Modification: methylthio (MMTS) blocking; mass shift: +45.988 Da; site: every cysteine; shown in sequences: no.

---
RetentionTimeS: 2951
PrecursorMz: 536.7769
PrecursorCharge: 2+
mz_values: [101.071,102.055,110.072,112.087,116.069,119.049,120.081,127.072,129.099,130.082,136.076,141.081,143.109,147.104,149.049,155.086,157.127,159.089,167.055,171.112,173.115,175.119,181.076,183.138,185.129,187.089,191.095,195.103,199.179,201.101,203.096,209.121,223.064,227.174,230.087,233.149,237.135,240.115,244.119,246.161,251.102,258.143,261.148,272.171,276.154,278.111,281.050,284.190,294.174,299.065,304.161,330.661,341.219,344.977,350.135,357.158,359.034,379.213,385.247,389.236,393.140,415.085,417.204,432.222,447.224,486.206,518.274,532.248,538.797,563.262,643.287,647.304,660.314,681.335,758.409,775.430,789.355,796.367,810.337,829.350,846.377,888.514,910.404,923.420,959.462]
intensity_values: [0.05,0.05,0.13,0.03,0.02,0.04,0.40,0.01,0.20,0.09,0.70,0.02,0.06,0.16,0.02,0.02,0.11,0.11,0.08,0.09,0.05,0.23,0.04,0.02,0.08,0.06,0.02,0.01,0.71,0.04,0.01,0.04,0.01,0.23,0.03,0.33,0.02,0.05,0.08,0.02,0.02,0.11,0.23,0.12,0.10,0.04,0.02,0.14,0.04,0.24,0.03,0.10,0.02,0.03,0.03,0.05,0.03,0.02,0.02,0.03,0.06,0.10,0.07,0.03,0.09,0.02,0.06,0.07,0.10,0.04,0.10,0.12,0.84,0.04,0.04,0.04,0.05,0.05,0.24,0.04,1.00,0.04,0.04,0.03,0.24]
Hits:
1. ILGEPMQER (confidence 0.99)
Theoretical neutral mass: 1071.5383 Da | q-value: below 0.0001 | Measured neutral mass: 1071.539 Da | Residues the ladder does not order: none
Peak assignments: 101.07: Q immonium; 102.06: E immonium; 112.09: R-NH3 immonium; 175.12: y1; 199.18: a2; 227.17: b2; 304.16: y2; 330.66: y5 2+; 357.16: internal PMQ; 432.22: y3; 563.26: y4; 643.29: y5-NH3; 660.31: y5; 789.36: y6; 829.35: y7-NH3; 846.38: y7; 959.46: y8

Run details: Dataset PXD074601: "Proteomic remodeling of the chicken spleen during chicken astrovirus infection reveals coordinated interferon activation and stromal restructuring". Organism of origin: Gallus gallus. Conditions of this sample: strain: specific-pathogen-free White Leghorn; material: spleen; time: 4 days post-infection. Protease: trypsin. Source instrument: Q Exactive.